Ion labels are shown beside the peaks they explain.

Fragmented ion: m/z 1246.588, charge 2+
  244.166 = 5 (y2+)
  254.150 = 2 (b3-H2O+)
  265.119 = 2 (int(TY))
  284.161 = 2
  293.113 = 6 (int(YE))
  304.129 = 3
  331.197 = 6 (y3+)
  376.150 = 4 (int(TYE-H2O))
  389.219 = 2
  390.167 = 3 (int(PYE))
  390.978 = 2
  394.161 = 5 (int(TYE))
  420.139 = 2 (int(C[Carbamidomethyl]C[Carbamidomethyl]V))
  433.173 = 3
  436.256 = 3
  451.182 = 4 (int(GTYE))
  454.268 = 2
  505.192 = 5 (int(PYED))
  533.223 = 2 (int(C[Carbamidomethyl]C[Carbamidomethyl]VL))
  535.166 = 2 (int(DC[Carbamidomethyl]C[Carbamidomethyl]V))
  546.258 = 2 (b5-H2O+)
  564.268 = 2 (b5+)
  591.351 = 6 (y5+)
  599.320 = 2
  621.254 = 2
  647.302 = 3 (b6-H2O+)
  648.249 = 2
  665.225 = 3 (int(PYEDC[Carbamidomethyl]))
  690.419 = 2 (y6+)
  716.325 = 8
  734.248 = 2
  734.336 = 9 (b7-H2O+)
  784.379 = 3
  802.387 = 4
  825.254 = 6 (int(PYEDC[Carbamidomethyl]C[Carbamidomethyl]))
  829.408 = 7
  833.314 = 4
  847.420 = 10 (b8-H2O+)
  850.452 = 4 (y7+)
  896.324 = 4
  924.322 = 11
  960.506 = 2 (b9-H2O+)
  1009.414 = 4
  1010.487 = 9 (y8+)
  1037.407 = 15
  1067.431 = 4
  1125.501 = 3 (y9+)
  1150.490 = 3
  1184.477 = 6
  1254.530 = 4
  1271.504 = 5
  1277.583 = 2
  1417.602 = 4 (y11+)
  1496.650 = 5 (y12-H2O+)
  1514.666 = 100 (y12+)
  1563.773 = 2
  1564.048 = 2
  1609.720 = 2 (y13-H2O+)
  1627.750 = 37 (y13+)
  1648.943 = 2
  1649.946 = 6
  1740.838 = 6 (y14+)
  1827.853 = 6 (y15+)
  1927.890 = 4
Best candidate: IGTYETSILPYEDC[Carbamidomethyl]C[Carbamidomethyl]VLFSPK (firm)
Modified residues: carbamidomethylation on C14 and carbamidomethylation on C15
Molecular formula: C112H170N24O36S2
Explained intensity: 69%
From protein: Probable tRNA sulfurtransferase (thiI, A0A0B7H0W8)
Observed mass: 2491.161 Da

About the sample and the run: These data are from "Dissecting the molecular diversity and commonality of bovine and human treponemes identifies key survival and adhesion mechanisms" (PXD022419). Recorded for this sample: organism: Treponema phagedenis; material: cell pellet. The peptides result from digestion with trypsin. Instrument = Q Exactive.